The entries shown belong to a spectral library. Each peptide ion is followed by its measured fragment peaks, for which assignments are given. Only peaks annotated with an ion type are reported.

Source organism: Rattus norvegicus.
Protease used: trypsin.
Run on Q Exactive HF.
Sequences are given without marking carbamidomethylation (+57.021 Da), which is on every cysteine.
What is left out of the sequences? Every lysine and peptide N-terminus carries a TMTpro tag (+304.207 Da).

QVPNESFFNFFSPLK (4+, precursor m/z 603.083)
{120.081, 999} (Imm-F) | {212.103, 84} (int. PN) | {234.124, 38} (int. FN-CO) | {262.119, 80} (int. FN) | {305.214, 91} (cleaved tag) | {341.145, 73} (int. PNE) | {405.278, 52} (a(1)) | {409.187, 44} (int. FFN)
{433.273, 420} (b(1)) | {451.320, 335} (y(1)) | {504.347, 74} (a(2)) | {532.341, 477} (b(2)) | {564.403, 180} (y(2)) | {661.456, 285} (y(3)) | {743.437, 61} (b(4)) | {748.489, 92} (y(4))
{872.479, 80} (b(5)) | {941.499, 91} (b(6)-H2O) | {959.511, 76} (b(6)) | {1106.580, 33} (b(7))
Posterior probability: 99%

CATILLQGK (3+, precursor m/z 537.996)
{199.180, 68} (int. IL-CO) | {226.164, 50} (y(1)^2) | {227.175, 35} (int. IL) | {242.150, 49} (int. LQ) | {305.214, 95} (cleaved tag) | {451.320, 179} (y(1)) | {465.245, 135} (b(1)) | {508.341, 818} (y(2))
{536.282, 179} (b(2)) | {609.335, 84} (a(3)) | {618.390, 189} (y(3)-H2O) | {619.319, 646} (b(3)-H2O) | {619.372, 267} (y(3)-NH3) | {636.399, 380} (y(3)) | {637.329, 922} (b(3)) | {722.418, 134} (a(4))
{732.403, 269} (b(4)-H2O) | {749.484, 130} (y(4)) | {750.413, 999} (b(4)) | {835.502, 32} (a(5)) | {863.497, 471} (b(5)) | {976.581, 44} (b(6))
Posterior probability: 99%

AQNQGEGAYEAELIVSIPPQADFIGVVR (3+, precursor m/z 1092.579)
{136.076, 68} (Imm-Y) | {175.119, 20} (y(1)) | {201.087, 27} (int. EA) | {293.113, 54} (int. YE) | {330.129, 23} (int. EAE) | {364.150, 48} (int. AYE) | {376.251, 19} (b(1)) | {493.192, 31} (int. YEAE)
{504.310, 24} (b(2)) | {618.353, 31} (b(3)) | {690.430, 82} (y(6)) | {746.411, 100} (b(4)) | {803.433, 49} (b(5)) | {876.495, 23} (y(8)) | {932.475, 161} (b(6)) | {972.471, 26} (b(7)-NH3)
{989.497, 177} (b(7)) | {1004.553, 19} (y(9)) | {1043.506, 36} (b(8)-NH3) | {1060.534, 490} (b(8)) | {1101.605, 77} (y(10)) | {1181.636, 48} (y(11)-NH3) | {1198.657, 999} (y(11)) | {1206.577, 23} (b(9)-NH3)
{1223.597, 223} (b(9)) | {1311.744, 55} (y(12)) | {1334.623, 38} (b(10)-H2O) | {1352.640, 194} (b(10)) | {1398.774, 101} (y(13)) | {1405.661, 24} (b(11)-H2O) | {1423.677, 117} (b(11)) | {1497.843, 76} (y(14))
{1534.705, 29} (b(12)-H2O) | {1552.720, 98} (b(12)) | {1610.927, 21} (y(15)) | {1665.802, 33} (b(13))
Posterior probability: 99%

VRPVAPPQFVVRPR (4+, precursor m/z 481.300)
{120.081, 254} (Imm-F) | {272.171, 82} (y(2)) | {510.315, 111} (y(4)-NH3) | {527.341, 68} (y(4)) | {543.357, 91} (b(2)-NH3) | {560.384, 79} (b(2)) | {609.383, 84} (y(5)-NH3) | {626.411, 66} (y(5))
{756.451, 137} (y(6)-NH3) | {773.477, 123} (y(6)) | {799.546, 70} (a(5)) | {827.541, 465} (b(5)) | {884.509, 81} (y(7)-NH3) | {981.562, 112} (y(8)-NH3) | {998.589, 239} (y(8)) | {1078.614, 99} (y(9)-NH3)
{1095.641, 299} (y(9)) | {1149.706, 179} (b(8)) | {1166.676, 152} (y(10)) | {1296.773, 78} (b(9)) | {1362.800, 230} (y(12)) | {1501.873, 72} (y(13)-NH3) | {1922.175, 999} (precursor)
Posterior probability: 99%

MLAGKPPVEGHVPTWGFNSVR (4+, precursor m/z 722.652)
{110.071, 465} (Imm-H) | {175.119, 41} (y(1)) | {305.214, 49} (cleaved tag) | {423.223, 46} (int. PPVE) | {436.254, 47} (b(1)) | {480.245, 53} (int. PPVEG) | {549.340, 48} (b(2)) | {620.376, 45} (b(3))
{679.352, 93} (y(6)) | {865.430, 132} (y(7)) | {966.479, 101} (y(8)) | {1046.511, 73} (y(9)-NH3) | {1063.531, 999} (y(9)) | {1081.705, 54} (a(5)) | {1109.698, 718} (b(5)) | {1162.600, 69} (y(10))
{1206.751, 62} (b(6)) | {1374.879, 80} (a(8)) | {1402.873, 141} (b(8)) | {1531.916, 220} (b(9)) | {1588.937, 591} (b(10)) | {1698.000, 236} (a(11)) | {1725.995, 157} (b(11)) | {1778.898, 43} (y(16))
Posterior probability: 99%